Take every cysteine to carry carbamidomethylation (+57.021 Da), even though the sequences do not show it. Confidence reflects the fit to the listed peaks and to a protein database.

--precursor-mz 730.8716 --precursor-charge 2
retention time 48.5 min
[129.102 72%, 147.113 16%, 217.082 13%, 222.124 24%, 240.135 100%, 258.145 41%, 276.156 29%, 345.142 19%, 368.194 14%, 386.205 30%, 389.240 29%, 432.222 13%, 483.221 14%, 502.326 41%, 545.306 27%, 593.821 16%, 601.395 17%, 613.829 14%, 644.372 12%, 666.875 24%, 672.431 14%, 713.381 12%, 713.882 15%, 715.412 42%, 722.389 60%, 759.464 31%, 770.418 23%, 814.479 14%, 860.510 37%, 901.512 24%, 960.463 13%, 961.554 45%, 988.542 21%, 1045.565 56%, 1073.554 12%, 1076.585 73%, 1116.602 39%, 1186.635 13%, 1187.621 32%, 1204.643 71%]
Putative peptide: SEQAGSSVAVIQER
Probability: 0.99
Other contenders: none
Chemical formula: C59H101N19O24; Calculated monoisotopic mass: 1459.7267 Da; Precursor mass error: +1.3 ppm; Matched intensity: 24%; Bond coverage: 10 of 13; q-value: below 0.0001; Protein's organism: Mycobacterium tuberculosis; Measured neutral mass: 1459.729 Da; Stretches of unproven order: S1-E2, Q12-R14
Peaks accounted for:
- y3, 432.22
- y4, 545.31
- y5, 644.37
- y6, 715.41
- y7, 814.48
- y8, 901.51
- y9, 988.54
- y10, 1045.57
- y11, 1116.60
- b2, 217.08
- b3, 345.14
- y12-H2O++, 613.83
Further peaks fit a co-eluting peptide: EKQDTTSAVLLEK/2 at m/z 731.39, with y1 147.11, b2 258.15, y2 276.16, b3 386.21, y3 389.24, y4 502.33, y5 601.40, y6 672.43, y7 759.46, y8 860.51, b9 960.46, y9 961.55, b10 1073.55, y10 1076.59, b11 1186.64, y11 1204.64

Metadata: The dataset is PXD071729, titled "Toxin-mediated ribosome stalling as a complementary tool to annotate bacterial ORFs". The sample was obtained from Mycobacterium tuberculosis H37Rv. The proteins underwent trypsin digestion. Run on Orbitrap Eclipse.